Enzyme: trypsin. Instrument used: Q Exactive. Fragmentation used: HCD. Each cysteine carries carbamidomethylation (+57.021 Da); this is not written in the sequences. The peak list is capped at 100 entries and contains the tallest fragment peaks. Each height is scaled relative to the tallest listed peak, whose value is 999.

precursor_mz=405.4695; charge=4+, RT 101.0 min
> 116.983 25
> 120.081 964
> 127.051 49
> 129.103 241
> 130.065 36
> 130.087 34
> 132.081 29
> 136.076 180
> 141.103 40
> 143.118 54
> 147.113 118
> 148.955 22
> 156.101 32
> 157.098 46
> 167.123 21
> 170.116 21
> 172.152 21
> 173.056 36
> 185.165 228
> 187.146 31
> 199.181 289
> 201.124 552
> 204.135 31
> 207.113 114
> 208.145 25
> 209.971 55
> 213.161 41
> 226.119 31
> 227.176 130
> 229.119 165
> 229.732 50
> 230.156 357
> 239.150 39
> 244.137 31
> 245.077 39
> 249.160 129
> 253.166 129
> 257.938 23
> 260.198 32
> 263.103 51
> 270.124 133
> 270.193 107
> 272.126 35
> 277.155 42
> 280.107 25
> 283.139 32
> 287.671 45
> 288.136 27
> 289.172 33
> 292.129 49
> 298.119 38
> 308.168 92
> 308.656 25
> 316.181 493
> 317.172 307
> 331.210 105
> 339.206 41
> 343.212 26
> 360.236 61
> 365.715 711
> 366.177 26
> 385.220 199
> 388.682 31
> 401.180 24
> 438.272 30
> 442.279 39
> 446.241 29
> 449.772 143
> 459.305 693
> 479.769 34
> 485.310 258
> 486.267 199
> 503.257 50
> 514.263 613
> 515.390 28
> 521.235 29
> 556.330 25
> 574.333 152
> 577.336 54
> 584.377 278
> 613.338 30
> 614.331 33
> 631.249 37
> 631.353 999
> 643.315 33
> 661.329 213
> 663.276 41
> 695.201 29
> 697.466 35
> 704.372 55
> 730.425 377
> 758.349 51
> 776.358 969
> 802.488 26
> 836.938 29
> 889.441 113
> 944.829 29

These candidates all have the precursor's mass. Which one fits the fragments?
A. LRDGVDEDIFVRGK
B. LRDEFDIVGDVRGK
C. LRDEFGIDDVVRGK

Choice B, LRDEFDIVGDVRGK.

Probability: 99%
Fragment ions: y6+ 631.353, b6+ 776.358, Imm-F 120.081, y7++ 365.715, y4+ 459.305, b4+ 514.263, DI-CO internal 201.124, y6++ 316.181, y7+ 730.425, y4++ 230.156, y1-H2O+ 129.103, IV-CO internal 185.165, b5+ 661.329, b3+ 385.220, a4+ 486.267, DI internal 229.119, y5+ 574.333, b2-NH3+ 253.166, y1+ 147.113, b7+ 889.441, b2+ 270.193, y3+ 360.236, b6-H2O+ 758.349, FD internal 263.103, VG internal 157.098, y5++ 287.671, IV internal 213.161, DE internal 245.077, y4-NH3+ 442.279, GD internal 173.056, VGD internal 272.126, y9++ 479.769, y1-NH3+ 130.087, b5-H2O+ 643.315, y6-NH3+ 614.331, b6++ 388.682, y2+ 204.135, y6-H2O+ 613.338, y3-NH3+ 343.212, RDE internal 401.180